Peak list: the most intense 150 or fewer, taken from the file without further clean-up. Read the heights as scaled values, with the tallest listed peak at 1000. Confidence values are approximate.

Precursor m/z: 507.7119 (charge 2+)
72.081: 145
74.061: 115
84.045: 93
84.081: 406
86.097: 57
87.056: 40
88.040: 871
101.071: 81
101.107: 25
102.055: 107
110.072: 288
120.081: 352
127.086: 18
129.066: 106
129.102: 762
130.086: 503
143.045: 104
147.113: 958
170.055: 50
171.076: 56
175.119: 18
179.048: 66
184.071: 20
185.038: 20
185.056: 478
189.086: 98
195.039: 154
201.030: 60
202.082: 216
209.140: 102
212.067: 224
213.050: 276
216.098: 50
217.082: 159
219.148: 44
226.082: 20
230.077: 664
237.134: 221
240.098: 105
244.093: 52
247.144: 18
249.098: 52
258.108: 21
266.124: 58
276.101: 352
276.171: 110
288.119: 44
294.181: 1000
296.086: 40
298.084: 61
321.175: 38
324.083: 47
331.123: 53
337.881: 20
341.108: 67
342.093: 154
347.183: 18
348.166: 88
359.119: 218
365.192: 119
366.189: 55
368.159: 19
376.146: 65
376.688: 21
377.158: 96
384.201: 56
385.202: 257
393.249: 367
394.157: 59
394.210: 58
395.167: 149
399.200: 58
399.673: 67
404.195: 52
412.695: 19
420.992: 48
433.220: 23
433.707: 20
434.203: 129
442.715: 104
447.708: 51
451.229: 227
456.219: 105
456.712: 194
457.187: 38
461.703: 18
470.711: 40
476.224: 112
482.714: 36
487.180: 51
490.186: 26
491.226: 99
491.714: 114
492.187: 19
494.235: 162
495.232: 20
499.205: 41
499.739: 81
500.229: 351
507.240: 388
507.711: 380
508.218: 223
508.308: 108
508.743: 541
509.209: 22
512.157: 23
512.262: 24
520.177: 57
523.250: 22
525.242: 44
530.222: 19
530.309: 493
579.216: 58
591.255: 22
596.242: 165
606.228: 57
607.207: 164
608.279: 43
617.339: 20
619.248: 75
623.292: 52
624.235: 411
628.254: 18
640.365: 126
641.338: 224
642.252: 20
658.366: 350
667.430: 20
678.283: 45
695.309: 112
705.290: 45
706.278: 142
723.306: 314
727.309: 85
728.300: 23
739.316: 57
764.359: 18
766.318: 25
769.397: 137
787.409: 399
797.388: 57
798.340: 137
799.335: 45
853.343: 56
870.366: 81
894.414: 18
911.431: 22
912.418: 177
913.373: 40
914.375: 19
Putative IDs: {"TDASDVKPC[+57.0215] with a sodium ion in place of a proton (+21.982 Da); the site is not settled": "about even, 40%"}
Neutral mass: 1013.409 Da
Annotated peaks:
| m/z | ion |
|---|---|
| 72.081 | immonium V |
| 74.061 | a(1) |
| 84.081 | immonium K-NH3 |
| 88.040 | immonium D |
| 101.107 | immonium K |
| 179.048 | y(1) |
| 189.086 | a(2) |
| 217.082 | b(2) |
| 276.101 | y(2) |
| 288.119 | b(3) |
| 399.673 | y(7) 2+ |
| 404.195 | y(3) |
| 457.187 | y(8) 2+ |
| 507.711 | precursor 2+ |
| 512.157 | b(5) |
| 727.309 | y(6) |
| 739.316 | b(7) |
| 798.340 | y(7) |
| 913.373 | y(8) |
| 914.375 | y(8) iso1 |

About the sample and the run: Source organism: Homo sapiens. The sample: material: depleted plasma; time: baseline; treatment: none (pre-treatment); clinical group: axial spondyloarthritis, responder. The proteins had been digested by trypsin. Which instrument? Q Exactive HF.